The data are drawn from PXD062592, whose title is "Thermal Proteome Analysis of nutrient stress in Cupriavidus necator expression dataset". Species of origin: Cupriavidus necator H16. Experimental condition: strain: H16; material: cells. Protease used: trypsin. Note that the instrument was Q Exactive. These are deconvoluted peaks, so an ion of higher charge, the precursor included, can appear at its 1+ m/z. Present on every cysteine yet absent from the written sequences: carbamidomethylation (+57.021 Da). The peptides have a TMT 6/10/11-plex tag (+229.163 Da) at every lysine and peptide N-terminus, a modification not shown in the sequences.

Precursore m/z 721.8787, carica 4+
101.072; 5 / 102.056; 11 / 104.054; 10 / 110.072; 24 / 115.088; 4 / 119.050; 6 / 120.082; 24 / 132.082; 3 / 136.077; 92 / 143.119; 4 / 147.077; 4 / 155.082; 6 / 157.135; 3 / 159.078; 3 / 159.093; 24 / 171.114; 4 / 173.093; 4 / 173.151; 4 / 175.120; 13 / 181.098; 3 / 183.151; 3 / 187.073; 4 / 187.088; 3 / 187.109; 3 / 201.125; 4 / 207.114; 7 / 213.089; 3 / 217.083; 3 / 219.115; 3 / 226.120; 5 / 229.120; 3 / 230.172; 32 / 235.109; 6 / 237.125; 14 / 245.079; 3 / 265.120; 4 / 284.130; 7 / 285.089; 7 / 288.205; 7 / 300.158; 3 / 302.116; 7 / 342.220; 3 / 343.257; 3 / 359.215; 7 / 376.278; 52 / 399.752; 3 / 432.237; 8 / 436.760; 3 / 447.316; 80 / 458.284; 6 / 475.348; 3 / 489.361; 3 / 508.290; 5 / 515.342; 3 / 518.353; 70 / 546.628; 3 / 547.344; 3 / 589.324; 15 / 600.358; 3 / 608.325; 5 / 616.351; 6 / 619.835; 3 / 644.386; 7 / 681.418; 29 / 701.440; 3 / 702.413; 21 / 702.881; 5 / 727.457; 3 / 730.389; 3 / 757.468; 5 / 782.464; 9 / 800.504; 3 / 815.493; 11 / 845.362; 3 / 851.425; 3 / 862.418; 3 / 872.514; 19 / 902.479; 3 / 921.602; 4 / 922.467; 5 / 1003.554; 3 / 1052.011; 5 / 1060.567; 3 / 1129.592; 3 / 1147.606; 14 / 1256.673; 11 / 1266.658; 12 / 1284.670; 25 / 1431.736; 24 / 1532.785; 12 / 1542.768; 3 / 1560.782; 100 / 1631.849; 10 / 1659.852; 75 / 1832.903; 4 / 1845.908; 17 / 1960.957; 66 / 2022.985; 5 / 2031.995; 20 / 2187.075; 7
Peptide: EVMLLGMGSHFEVWDAATYAAK
Assignment confidence: very strong, 99%
Next best: none
Modifications: only the fixed ones; Elemental formula: C126[13C]8H204N28[15N]2O36S2; Theoretical neutral mass: 2883.4705 Da; Intensity explained: 81%; Backbone bonds with an ion: 20 of 21; Protein's organism: Cupriavidus necator; Stretches of unproven order: W14-D15
Ion assignments:
b12: 1560.782
immonium Y: 136.077
y2: 447.316
b13: 1659.852
y3: 518.353
b15: 1960.957
y1: 376.278
tag ion: 230.172
y4: 681.418
b10: 1284.670
immonium W: 159.093
immonium H: 110.072
b11: 1431.736
immonium F: 120.082
b4: 702.413
b16: 2031.995
b6: 872.514
b3: 589.324
internal TY-CO: 237.125
b9: 1147.606
b10-H2O: 1266.658
a12: 1532.785
a10: 1256.673
b5: 815.493
immonium E: 102.056
a13: 1631.849
immonium M: 104.054
y5: 782.464
internal YA-CO: 207.114
b1: 359.215
internal WD: 302.116
internal YA: 235.109
internal AT-H2O: 155.082
b2: 458.284
b17^2: 1052.011
internal EV-CO: 201.125
internal AT: 173.093
internal DA: 187.073
internal LG: 171.114
internal LG-CO: 143.119
internal TY: 265.120
b9-H2O: 1129.592
internal EV: 229.120
b8: 1060.567
internal DA-CO: 159.078
b12-H2O: 1542.768
b7: 1003.554